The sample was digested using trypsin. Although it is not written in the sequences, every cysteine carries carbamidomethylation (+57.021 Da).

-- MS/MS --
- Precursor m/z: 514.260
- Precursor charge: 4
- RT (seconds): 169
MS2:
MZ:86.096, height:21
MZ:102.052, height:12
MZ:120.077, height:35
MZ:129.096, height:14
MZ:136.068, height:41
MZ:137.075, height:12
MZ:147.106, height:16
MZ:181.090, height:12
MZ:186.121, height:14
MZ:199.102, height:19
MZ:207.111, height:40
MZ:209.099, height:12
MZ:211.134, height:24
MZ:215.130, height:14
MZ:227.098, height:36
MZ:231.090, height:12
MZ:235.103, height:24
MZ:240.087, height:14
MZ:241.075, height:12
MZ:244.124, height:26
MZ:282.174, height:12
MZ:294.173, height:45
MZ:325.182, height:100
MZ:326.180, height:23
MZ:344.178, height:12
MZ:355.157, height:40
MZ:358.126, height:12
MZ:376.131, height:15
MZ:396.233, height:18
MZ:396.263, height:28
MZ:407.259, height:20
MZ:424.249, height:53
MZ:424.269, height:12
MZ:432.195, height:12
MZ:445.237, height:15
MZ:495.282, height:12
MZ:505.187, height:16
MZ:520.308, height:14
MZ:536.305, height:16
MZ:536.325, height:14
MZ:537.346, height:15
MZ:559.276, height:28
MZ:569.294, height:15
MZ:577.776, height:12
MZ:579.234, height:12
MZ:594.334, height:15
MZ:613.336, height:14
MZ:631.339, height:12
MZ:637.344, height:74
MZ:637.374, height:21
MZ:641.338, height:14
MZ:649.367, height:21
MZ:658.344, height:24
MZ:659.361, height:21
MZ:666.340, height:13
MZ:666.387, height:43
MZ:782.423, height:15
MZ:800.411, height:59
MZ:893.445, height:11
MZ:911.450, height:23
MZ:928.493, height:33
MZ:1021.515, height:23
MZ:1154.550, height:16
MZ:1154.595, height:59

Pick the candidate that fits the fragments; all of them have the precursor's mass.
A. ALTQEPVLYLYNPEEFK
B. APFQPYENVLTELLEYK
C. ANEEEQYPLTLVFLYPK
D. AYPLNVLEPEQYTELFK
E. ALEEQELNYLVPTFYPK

D, AYPLNVLEPEQYTELFK. Matched b and y ions: 1 for A, 0 for B, 1 for C, 8 for D and 0 for E.

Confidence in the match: firm, 99%
Fragment matches: 86.096 (L/I immonium) | 102.052 (E immonium) | 120.077 (F immonium) | 207.111 (a2) | 235.103 (b2) | 294.173 (y2) | 325.182 (int(PLN)) | 344.178 (int(TEL)) | 355.157 (int(PEQ)) | 407.259 (y3) | 424.249 (int(PLNV)) | 445.237 (b4) | 536.305 (y4) | 559.276 (b5) | 577.776 (y9++) | 637.344 (y5) | 641.338 (b6-NH3) | 658.344 (b6) | 782.423 (y6-H2O) | 800.411 (y6) | 911.450 (y7-NH3) | 928.493 (y7) | 1154.595 (y9)